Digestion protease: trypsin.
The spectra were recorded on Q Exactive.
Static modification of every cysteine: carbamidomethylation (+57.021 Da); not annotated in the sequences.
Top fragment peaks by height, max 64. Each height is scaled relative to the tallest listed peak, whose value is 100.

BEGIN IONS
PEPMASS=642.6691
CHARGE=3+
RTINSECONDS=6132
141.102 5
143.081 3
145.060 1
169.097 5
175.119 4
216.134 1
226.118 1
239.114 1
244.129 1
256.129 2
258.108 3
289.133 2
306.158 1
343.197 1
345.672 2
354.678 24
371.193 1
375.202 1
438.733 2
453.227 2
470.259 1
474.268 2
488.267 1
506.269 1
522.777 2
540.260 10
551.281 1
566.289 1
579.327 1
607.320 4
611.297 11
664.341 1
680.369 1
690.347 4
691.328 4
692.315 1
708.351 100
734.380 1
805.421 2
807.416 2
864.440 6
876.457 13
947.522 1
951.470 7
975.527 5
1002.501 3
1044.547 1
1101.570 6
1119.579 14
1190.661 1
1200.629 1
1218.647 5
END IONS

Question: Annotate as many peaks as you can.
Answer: 141.10 [int. PA-CO]; 143.08 [b2]; 145.06 [int. SG]; 169.10 [int. PA]; 175.12 [y1]; 226.12 [int. VSG-H2O]; 239.11 [int. HT]; 244.13 [int. VSG]; 256.13 [int. PAS]; 258.11 [b3]; 289.13 [y2-NH3]; 306.16 [y2]; 343.20 [a4]; 345.67 [y6-H2O++]; 354.68 [y6++]; 371.19 [b4]; 438.73 [b9++]; 453.23 [y3]; 470.26 [b5]; 488.27 [b10++]; 522.78 [b11-H2O++]; 540.26 [y4]; 579.33 [a6]; 607.32 [b6]; 611.30 [y5]; 691.33 [y6-NH3]; 708.35 [y6]; 805.42 [b8]; 807.42 [y7]; 864.44 [y8]; 876.46 [b9]; 951.47 [y9]; 975.53 [b10]; 1044.55 [b11-H2O]; 1101.57 [b12-H2O]; 1119.58 [b12]; 1200.63 [b13-H2O]; 1218.65 [b13]

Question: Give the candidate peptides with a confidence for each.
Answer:
1. AADIVHTPAVSGVPASFMR (0.99)

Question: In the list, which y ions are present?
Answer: y1, y2, y3, y4, y5, y6, y7, y8 and y9.